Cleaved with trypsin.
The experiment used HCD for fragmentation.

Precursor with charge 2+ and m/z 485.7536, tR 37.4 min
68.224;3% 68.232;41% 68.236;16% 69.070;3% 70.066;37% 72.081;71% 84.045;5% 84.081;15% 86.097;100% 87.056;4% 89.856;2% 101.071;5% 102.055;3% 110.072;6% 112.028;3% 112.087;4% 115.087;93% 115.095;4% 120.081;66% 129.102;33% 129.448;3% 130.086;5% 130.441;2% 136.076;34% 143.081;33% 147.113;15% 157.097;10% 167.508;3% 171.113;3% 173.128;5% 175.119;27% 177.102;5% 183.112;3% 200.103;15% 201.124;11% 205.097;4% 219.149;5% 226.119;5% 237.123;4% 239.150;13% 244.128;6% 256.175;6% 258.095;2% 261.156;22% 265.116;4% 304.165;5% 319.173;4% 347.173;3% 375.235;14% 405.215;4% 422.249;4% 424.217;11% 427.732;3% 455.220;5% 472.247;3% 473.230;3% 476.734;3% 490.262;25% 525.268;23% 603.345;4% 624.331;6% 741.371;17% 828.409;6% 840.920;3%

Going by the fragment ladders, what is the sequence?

The precursor has m/z 485.7536 and charge 2+, which gives a neutral mass of 969.493 Da.

y series, C-terminal end first, starting from the mass of water plus a proton (19.018):
y1 147.113: +128.095 = K
y2 261.156: +114.043 = N
y3 424.217: +163.061 = Y
y4 525.268: +101.051 = T
y5 624.331: +99.063 = V
y7 828.409: +204.078 = a gap that could be F + G
End of the y ladder to MH+: 142.09 = a mass that would fit A + A

We read the b series from the N-terminus, starting from a proton (1.007):
b? 143.081: +142.074 = a mass that would fit A + A
b? 200.103: +57.022 = G
b? 347.173: +147.070 = F

Combined: {142.074}GFVTYNK. These steps give only the mass of each gap.

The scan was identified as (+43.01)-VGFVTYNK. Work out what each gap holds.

(+43.01)-V weighs 142.074, for the gap of 142.074.
Whole peptide: calculated 969.492 Da, measured 969.493.

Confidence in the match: 99%
Ion assignments: imm. V at 72.081; imm. K-NH3 at 84.081; imm. N at 87.056; a1 at 115.087; imm. F at 120.081; y1-H2O at 129.102; y1-NH3 at 130.086; imm. Y at 136.076; b1 at 143.081; y1 at 147.113; internal-VT-CO at 173.128; internal-GF-CO at 177.102; internal-VT-H2O at 183.112; b2 at 200.103; internal-VT at 201.124; internal-GF at 205.097; internal-TY-CO at 237.123; y2-NH3 at 244.128; y2 at 261.156; internal-TY at 265.116; internal-GFV at 304.165; a3 at 319.173; b3 at 347.173; internal-GFVT at 405.215; y3 at 424.217; y4 at 525.268; y5 at 624.331; y7 at 828.409